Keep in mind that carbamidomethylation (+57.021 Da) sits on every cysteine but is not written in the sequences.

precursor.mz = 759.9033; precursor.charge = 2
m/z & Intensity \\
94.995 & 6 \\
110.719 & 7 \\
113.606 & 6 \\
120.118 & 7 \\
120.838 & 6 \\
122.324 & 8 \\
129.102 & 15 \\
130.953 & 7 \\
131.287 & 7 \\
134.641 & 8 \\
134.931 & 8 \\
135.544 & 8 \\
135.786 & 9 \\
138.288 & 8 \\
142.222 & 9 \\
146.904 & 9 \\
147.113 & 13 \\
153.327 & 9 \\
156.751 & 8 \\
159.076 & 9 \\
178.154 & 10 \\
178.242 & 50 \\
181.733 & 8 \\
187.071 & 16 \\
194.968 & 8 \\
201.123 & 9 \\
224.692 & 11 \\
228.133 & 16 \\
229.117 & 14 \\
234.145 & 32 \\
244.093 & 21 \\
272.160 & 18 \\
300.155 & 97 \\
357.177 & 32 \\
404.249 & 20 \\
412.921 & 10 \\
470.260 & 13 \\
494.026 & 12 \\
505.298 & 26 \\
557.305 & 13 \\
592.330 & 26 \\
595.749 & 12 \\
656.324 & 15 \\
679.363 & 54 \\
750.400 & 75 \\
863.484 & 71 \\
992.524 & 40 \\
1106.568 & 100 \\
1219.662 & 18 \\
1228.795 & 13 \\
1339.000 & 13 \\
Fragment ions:
147.11  y1
234.15  y2
404.25  y4
505.30  y5
592.33  y6
679.36  y7
750.40  y8
863.48  y9
992.52  y10
1106.57  y11
1219.66  y12
187.07  b2
300.16  b3
656.32  b6
129.10  y1-H2O
159.08  a2
272.16  a3
201.12  IS internal
228.13  IN internal
229.12  DI internal
244.09  NE internal
357.18  INE internal
470.26  IINE internal
Top candidate: ADIINEIASSTGISK
Posterior probability: 0.99
Molecular formula: C64H111N17O25
Intensity explained: 72%
Bond coverage: 12 of 14
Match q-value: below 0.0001
Precursor neutral mass: 1517.792 Da
Residues the ladder does not order: A1-D2, G12-I13

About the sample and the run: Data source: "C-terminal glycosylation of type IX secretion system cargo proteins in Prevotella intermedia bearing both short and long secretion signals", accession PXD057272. Organism of origin: Prevotella intermedia ATCC 25611 = DSM 20706. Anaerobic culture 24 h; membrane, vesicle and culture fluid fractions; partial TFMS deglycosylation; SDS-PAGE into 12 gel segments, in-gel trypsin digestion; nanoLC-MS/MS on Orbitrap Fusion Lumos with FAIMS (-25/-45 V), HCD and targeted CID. Experimental condition: strain: ATCC 25611; medium: brain-heart infusion and tryptic soy broth with hemin, vitamin K and cysteine; time: 24 h growth. Peptides were generated by digestion with trypsin. These spectra were measured on Orbitrap Fusion Lumos.